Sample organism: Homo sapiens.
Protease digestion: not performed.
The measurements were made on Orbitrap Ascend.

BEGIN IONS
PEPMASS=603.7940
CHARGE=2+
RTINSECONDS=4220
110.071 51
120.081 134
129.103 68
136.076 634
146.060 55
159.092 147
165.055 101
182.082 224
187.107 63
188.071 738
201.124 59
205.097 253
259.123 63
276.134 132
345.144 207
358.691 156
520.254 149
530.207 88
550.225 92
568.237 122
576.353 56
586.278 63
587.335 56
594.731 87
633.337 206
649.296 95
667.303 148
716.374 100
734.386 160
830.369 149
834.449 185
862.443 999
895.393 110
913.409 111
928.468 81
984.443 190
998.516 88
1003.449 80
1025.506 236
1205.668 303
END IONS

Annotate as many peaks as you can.
862.44 [b7]; 136.08 [imm Y]; 1025.51 [b8]; 182.08 [y1]; 345.14 [y2]; 633.34 [b5]; 834.45 [a7]; 734.39 [b6]; 358.69 [b6-H2O^2]; 520.25 [b4]; 716.37 [b6-H2O]

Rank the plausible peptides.
1. RAYELTQYY, probability 0.99

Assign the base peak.
Ion b7 is the peak at m/z 862.443: the first 7 residues (RAYELTQ), charge 1+.

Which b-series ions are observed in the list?
b4, b5, b6, b7 and b8.

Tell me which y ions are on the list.
y1 and y2.